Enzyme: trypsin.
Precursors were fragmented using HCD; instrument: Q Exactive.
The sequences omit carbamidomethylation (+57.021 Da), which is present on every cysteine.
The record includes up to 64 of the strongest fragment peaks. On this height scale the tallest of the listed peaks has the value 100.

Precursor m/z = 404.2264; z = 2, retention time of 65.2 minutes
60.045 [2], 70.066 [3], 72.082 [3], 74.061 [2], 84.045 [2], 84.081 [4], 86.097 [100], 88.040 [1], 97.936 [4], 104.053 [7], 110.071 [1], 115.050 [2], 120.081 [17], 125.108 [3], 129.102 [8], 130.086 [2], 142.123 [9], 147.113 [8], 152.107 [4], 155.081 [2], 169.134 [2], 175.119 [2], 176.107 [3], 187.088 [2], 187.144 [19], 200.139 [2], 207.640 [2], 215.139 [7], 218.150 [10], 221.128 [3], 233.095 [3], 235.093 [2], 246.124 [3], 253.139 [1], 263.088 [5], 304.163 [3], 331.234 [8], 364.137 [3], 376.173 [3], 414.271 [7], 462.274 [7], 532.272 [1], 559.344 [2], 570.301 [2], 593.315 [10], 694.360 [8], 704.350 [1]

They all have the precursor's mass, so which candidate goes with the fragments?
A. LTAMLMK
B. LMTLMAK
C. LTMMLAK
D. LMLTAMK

Answer: C
For the b and y ions, the match counts are 4 for A, 4 for B, 7 for C and 2 for D.

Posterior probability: 99%
Fragment matches:
74.061  imm(T)
84.081  imm(K-17)
86.097  imm(L/I)
104.053  imm(M)
129.102  y1-18
130.086  y1-17
147.113  y1
187.144  a2
200.139  y2-18
215.139  b2
218.150  y2
233.095  TM internal
235.093  MM-28 internal
263.088  MM internal
331.234  y3
364.137  TMM internal
376.173  MML internal
462.274  y4
593.315  y5
694.360  y6